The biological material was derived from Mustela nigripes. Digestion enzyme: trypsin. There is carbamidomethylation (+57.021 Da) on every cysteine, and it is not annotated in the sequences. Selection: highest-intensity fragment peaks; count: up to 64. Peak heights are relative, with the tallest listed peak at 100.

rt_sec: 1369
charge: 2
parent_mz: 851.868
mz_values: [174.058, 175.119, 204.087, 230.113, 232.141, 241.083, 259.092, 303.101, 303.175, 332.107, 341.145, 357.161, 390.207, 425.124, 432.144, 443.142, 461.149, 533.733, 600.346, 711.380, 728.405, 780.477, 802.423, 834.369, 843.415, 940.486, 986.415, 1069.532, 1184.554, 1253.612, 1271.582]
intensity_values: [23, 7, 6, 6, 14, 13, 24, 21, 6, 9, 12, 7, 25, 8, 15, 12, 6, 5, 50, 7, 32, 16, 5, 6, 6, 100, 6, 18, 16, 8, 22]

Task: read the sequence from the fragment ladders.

For the precursor at m/z 851.868 in charge state 2+, the neutral mass is 1701.721 Da.

y series, C-terminal residue first, counted from water plus a proton (19.018):
y1 175.119: +156.101 = R
y2 232.141: +57.022 = G
y3 303.175: +71.034 = A
y4 390.207: +87.032 = S
y6 600.346: +210.139 = a gap that fits L/I + P (order open)
y7 728.405: +128.059 = Q
y9 940.486: +212.081 = a gap that fits D + P (order open)
y10 1069.532: +129.046 = E
y11 1184.554: +115.022 = D
y12 1271.582: +87.028 = S
Delta (MH+ - last y): 431.15 = a gap, left open

The b series is read from the N-terminus and starts from a proton (1.007):
b1 174.058: +173.051 = M with the terminal +42.01
b2 303.101: +129.043 = E
b3 432.144: +129.043 = E

That gives (ac)-MEESDE<212.081>Q<210.139>SAGR; these steps do not settle the rest.

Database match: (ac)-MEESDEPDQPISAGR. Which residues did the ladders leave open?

212.081 = PD (calculated 212.080)
210.139 = PI (calculated 210.137)
The peptide's calculated mass is 1701.715 Da.

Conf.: 0.99
Fragment ions: 175.119: y1, 232.141: y2, 303.175: y3, 390.207: y4, 600.346: y6, 728.405: y7, 940.486: y9, 1069.532: y10, 1184.554: y11, 1271.582: y12, 174.058: b1, 303.101: b2, 432.144: b3, 711.380: y7-NH3, 241.083: int. EE-H2O, 259.092: int. EE, 332.107: int. ESD, 341.145: int. PDQ, 461.149: int. EESD